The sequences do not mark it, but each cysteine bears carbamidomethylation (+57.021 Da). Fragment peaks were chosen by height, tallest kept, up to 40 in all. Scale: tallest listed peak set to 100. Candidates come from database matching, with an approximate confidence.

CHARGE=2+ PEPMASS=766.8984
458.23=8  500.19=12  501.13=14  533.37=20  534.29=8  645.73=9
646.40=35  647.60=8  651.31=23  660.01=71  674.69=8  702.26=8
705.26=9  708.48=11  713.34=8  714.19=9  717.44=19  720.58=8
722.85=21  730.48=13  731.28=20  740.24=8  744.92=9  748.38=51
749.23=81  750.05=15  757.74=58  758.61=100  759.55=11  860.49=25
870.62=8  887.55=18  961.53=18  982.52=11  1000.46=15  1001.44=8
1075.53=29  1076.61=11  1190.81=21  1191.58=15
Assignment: VDKDNTTIINTGNK (0.99)
PTMs: none; Elemental formula: C63H109N19O25; Monoisotopic mass: 1531.7842 Da; Bond coverage: 8 of 13; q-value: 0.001; Taxon: Borreliella burgdorferi; Observed mass: 1531.782 Da
Marked peaks:
458.23=8(b4+)  500.19=12(?)  501.13=14(?)  533.37=20(y5+)  534.29=8(y5+ isotope)  645.73=9(?)
646.40=35(y6+)  647.60=8(y6+ isotope)  651.31=23(?)  660.01=71(y12++)  674.69=8(?)  702.26=8(?)
705.26=9(?)  708.48=11(?)  713.34=8(?)  714.19=9(?)  717.44=19(y13++)  720.58=8(?)
722.85=21(?)  730.48=13(?)  731.28=20(?)  740.24=8(?)  744.92=9(?)  748.38=51(?)
749.23=81(?)  750.05=15(?)  757.74=58(prec-H2O++)  758.61=100(?)  759.55=11(?)  860.49=25(y8+)
870.62=8(?)  887.55=18(b8+)  961.53=18(y9+)  982.52=11(b9-H2O+)  1000.46=15(b9+)  1001.44=8(b9+ isotope)
1075.53=29(y10+)  1076.61=11(y10+ isotope)  1190.81=21(y11+)  1191.58=15(?)

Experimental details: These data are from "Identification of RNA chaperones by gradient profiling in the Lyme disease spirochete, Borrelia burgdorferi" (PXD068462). The biological material was derived from Borreliella burgdorferi. Sample details: run type: fraction series; strain: B31-5A4; material: cell lysate; medium: BSK-II medium; extract: glycerol gradient 10-40% fraction; fraction: fraction 5. The enzyme used for digestion was trypsin. Acquisition: CID on LTQ Orbitrap Velos. Fragment tolerance: 0.5 m/z.